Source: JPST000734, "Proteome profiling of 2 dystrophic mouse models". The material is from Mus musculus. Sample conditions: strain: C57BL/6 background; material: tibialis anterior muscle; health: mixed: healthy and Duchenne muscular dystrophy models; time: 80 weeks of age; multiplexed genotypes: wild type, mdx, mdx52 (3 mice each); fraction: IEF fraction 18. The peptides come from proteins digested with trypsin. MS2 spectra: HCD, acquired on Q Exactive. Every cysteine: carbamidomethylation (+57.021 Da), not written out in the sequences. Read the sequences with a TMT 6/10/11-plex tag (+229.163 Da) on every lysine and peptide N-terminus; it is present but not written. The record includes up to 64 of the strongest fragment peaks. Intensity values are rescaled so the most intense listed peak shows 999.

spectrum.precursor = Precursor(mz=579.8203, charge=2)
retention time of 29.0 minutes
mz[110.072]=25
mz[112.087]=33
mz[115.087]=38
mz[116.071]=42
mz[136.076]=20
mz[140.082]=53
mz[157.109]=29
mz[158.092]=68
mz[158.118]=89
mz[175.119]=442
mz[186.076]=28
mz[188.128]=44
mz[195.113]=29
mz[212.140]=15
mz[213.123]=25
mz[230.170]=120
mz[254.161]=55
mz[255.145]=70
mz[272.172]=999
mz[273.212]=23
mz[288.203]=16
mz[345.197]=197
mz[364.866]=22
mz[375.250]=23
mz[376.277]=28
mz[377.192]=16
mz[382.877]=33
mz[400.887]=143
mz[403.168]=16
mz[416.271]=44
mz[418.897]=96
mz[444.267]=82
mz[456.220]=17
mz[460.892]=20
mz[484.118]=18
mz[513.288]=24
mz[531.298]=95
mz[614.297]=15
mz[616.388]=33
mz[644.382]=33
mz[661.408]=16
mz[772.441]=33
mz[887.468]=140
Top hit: DVSLQDPR (99%)
Modified residues: only the fixed ones | Monoisotopic mass: 1157.6243 Da | Error: +1.5 ppm | Matched intensity: 73% | Backbone bonds with an ion: 7 of 7 | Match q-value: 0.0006 | Source protein: Mitogen-activated protein kinase kinase kinase kinase 2 (Map4k2, Q61161) | Location: 6-13 | Organism: Mus musculus | Order not shown by the fragments: none
Interpreted peaks: y2 at 272.172, y1 at 175.119, b1 at 345.197, b6 at 887.468, intact tag at 230.170, b3 at 531.298, b2 at 444.267, y2-NH3 at 255.145, y1-NH3 at 158.092, y2-H2O at 254.161, a2 at 416.271, a4 at 616.388, b4 at 644.382, b5 at 772.441, imm. R-NH3 at 112.087, y1-H2O at 157.109, b3-H2O at 513.288